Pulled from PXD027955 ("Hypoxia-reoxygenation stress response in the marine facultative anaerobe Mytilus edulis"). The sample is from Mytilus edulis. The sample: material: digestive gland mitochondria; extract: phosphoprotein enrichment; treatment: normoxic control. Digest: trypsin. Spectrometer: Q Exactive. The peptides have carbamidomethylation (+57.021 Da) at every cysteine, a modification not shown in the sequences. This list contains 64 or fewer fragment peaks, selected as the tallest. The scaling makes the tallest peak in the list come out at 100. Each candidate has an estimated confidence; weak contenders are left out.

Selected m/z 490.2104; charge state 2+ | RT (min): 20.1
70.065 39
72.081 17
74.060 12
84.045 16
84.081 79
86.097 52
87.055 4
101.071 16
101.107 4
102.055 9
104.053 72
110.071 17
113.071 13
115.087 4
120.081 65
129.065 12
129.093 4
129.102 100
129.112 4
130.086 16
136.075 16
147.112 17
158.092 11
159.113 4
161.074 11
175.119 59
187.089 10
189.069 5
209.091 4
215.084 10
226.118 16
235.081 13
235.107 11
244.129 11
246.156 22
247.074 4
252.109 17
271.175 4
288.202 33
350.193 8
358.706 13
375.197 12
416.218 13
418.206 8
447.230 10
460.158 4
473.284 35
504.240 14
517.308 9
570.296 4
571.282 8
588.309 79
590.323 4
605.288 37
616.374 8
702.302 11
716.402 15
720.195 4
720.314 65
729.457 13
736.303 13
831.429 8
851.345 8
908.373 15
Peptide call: AGMDTEEAR
Certainty: 0.99
PTMs: none | Chemical formula: C37H62N12O17S | Precursor error: -1.4 ppm | Share of listed intensity explained: 31% | Backbone bonds with an ion: 8 of 8 | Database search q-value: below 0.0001 | From protein: KCTD8_12_16 (MEDL_44680, A0A8S3TDT5) | Position in protein: 239-247 | Species: Mytilus edulis | Order not shown by the fragments: none
Peaks accounted for:
104.05  imm(M)
720.31  y(6)
175.12  y(1)
605.29  y(5)
246.16  y(2)
84.05  imm(E-H2O)
101.07  a(2)
908.37  y(8)
504.24  y(4)
74.06  imm(T)
375.20  y(3)
129.07  b(2)
158.09  y(1)-NH3
702.30  y(6)-H2O
102.06  imm(E)
129.11  imm(R)